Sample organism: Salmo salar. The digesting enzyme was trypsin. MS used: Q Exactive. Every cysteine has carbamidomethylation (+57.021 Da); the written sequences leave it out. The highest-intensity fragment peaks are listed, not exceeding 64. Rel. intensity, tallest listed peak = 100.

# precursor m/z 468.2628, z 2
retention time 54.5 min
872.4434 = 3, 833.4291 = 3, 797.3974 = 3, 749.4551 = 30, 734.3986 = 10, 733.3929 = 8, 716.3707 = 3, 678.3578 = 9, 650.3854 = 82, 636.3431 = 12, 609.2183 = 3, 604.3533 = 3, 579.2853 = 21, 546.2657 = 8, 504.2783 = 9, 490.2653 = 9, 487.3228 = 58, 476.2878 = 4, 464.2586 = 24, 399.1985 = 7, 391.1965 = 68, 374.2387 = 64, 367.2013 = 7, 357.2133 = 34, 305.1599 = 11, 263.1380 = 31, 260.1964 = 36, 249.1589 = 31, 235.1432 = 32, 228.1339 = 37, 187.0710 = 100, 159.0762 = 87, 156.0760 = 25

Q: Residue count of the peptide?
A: Its length is 8 residues.

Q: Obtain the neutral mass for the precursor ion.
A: Neutral mass = 2 × (m/z − 1.00728) = 934.511 Da.

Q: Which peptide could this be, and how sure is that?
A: GEVYINLK (prob. 99%)

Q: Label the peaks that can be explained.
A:
- a2, 159.08
- b2, 187.07
- int(IN), 228.13
- int(VY-CO), 235.14
- y2, 260.20
- int(VY), 263.14
- y3-NH3, 357.21
- y3, 374.24
- int(YIN), 391.20
- y4, 487.32
- int(VYIN), 490.27
- int(YINL), 504.28
- y5, 650.39
- y6, 749.46

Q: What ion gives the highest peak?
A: The ion at m/z 187.0710 is b2, corresponding to the first 2 residues (GE), charge 1+.

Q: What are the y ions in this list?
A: y2, y3, y4, y5 and y6.